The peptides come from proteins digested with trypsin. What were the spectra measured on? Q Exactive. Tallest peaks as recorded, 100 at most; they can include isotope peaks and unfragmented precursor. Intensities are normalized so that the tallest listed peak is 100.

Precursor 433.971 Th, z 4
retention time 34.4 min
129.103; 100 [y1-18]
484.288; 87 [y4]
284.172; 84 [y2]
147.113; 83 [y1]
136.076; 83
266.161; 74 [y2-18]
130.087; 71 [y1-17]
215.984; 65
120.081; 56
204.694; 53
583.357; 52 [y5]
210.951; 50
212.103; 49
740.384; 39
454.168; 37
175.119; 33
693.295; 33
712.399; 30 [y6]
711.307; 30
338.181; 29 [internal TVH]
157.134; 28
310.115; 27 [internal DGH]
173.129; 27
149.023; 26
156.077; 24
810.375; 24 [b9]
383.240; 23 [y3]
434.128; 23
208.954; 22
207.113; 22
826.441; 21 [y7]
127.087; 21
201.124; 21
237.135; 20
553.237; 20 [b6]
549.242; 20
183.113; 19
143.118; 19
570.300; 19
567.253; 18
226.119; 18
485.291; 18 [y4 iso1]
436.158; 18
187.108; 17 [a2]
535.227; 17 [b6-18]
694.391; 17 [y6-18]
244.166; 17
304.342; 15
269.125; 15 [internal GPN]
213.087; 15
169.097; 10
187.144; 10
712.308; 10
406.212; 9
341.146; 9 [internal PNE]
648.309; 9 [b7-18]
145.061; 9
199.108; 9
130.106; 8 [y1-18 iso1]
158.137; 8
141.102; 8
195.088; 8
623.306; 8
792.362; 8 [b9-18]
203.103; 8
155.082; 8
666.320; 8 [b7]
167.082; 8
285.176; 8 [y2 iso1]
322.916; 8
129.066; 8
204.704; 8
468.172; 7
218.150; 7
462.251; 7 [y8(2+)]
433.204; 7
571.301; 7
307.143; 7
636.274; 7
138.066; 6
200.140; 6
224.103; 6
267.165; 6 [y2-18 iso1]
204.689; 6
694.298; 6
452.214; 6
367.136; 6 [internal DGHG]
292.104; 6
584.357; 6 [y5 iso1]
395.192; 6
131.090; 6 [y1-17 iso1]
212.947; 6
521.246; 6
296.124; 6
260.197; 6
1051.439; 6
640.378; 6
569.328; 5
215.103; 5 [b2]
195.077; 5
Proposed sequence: VDGHGSISGPNEVTVHK - 99%
Mods: none; Theoretical neutral mass: 1731.8540 Da; Bond coverage: 11 of 16; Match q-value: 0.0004; Neutral mass: 1731.855 Da